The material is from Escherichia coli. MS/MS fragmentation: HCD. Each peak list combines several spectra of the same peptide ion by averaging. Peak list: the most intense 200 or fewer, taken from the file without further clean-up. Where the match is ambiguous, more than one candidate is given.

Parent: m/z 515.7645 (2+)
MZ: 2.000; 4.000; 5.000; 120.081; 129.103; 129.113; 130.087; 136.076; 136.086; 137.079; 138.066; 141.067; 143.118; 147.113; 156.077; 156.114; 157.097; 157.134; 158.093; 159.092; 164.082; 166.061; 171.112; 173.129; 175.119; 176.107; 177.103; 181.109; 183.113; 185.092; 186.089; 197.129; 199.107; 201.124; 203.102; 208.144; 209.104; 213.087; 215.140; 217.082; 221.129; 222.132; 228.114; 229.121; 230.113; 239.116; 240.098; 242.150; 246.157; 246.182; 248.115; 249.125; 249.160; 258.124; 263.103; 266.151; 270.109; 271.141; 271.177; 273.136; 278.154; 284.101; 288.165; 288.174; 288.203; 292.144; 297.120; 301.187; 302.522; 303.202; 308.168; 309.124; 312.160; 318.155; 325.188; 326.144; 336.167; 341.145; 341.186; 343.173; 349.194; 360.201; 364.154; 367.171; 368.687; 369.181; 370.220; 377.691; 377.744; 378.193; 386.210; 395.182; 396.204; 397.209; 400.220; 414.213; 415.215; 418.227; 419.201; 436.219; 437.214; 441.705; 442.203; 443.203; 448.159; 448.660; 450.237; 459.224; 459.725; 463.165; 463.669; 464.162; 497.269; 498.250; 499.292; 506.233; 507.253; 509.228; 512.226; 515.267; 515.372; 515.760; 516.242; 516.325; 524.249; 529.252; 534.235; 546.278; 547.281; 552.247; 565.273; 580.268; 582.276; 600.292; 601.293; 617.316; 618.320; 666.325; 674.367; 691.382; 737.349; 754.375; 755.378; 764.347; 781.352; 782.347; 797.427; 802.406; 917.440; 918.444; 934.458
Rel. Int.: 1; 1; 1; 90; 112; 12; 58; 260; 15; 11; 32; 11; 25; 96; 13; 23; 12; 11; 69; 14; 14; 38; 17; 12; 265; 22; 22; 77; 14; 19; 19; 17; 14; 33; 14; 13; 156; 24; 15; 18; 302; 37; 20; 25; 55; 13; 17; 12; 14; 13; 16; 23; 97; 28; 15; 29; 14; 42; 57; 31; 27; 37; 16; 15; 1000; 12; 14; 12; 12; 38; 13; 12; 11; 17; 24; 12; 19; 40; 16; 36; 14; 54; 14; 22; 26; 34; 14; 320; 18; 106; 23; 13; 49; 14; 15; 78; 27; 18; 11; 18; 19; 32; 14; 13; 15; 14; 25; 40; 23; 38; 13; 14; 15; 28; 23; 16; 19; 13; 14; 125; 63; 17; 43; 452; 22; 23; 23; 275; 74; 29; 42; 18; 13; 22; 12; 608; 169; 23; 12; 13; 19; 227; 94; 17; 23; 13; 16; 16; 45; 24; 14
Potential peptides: {"IYHAWNAR": "confident, 99%"}
Elemental formula: C48H67N15O11
Calculated monoisotopic mass: 1029.5144 Da
Residues whose order the peaks leave open: none
Fragment matches: 129.113: Imm-R | 136.076: Imm-Y | 137.079: Imm-Y isotope | 158.093: y1-NH3 | 159.092: Imm-W | 175.119: y1 | 181.109: int(HA-CO) | 186.089: int(NA) | 209.104: int(HA) | 246.157: y2 | 249.160: a2 | 258.124: int(AW) | 336.167: b5^2+ | 343.173: y3-NH3 | 360.201: y3 | 369.181: y6-NH3^2+ | 377.691: y6^2+ | 378.193: y6^2+ isotope | 395.182: int(HAW) | 396.204: b3-H2O | 397.209: b3-H2O isotope | 414.213: b3 | 415.215: b3 isotope | 443.203: int(AWNA) | 459.224: y7^2+ | 459.725: y7^2+ isotope | 507.253: precursor-NH3^2+ | 509.228: int(HAWN) | 515.760: precursor^2+ | 529.252: y4-NH3 | 546.278: y4 | 547.281: y4 isotope | 600.292: y5-NH3 | 601.293: y5-NH3 isotope | 617.316: y5 | 618.320: y5 isotope | 737.349: y6-NH3 | 754.375: y6 | 755.378: y6 isotope | 917.440: y7 | 918.444: y7 isotope